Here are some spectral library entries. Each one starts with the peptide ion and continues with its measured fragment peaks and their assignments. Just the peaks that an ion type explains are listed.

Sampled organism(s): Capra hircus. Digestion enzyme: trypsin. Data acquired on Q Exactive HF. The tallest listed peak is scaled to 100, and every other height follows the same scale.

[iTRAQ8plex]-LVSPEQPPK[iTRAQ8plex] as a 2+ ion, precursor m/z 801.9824
101.071 4 Imm-Q / 157.098 4 internal SP-CO / 185.092 3 internal SP / 227.102 8 internal PE / 258.109 2 internal EQ
305.209 21 tag ion / 314.134 3 internal SPE / 337.151 2 internal PEQ-H2O / 355.161 11 internal PEQ / 390.298 19 a1+
418.292 100 b1+ / 451.314 34 y1+ / 489.366 12 a2+ / 517.361 41 b2+ / 548.367 25 y2+
576.396 6 a3+ / 586.382 15 b3-H2O+ / 604.393 33 b3+ / 627.409 4 y3-H2O+ / 645.420 82 y3+
755.468 4 y4-H2O+ / 756.450 9 y4-NH3+ / 830.491 11 b5+ / 930.553 6 a6+ / 958.549 19 b6+
999.580 8 y6+ / 1086.603 6 y7+ / 1185.661 2 y8+
Assignment confidence: 99%